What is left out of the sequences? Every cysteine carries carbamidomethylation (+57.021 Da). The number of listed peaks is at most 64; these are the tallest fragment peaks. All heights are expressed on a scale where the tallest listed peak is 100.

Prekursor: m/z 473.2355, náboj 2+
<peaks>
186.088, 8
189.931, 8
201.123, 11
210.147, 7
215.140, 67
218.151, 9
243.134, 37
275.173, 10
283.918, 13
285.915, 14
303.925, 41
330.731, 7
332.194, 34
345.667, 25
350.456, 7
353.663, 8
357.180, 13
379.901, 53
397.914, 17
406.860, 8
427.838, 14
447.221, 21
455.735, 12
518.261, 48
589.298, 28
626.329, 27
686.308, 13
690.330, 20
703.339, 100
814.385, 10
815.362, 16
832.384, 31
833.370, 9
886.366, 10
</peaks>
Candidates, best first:
#1 LENAADGGAK [confident, 99%]
Calculated mass: 944.4563 Da
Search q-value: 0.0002
From protein: Protein TIC 62, chloroplastic (LOC107784902, A0A1S3ZAZ0)
Position in protein: 126-135
Measured neutral mass: 944.456 Da
Order taken from the database: A9-K10
Labelled peaks: 186.088 (int NA), 201.123 (y2-NH3), 215.140 (a2), 218.151 (y2), 243.134 (b2), 275.173 (y3), 332.194 (y4), 357.180 (b3), 447.221 (y5), 518.261 (y6), 589.298 (y7), 686.308 (y8-NH3), 703.339 (y8), 815.362 (y9-NH3), 832.384 (y9)

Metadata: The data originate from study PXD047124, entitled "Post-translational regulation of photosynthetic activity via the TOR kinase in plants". This sample is of Nicotiana benthamiana origin. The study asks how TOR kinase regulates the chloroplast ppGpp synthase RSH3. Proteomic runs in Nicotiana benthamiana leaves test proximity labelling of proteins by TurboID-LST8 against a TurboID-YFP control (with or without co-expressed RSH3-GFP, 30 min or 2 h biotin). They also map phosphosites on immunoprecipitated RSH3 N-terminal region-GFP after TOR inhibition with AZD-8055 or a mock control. The sample: material: leaf; treatment: biotin labelling; time: 30 min; extract: streptavidin enrichment of biotinylated proteins. Proteins were cut into peptides with trypsin. Acquired on Q Exactive with HCD.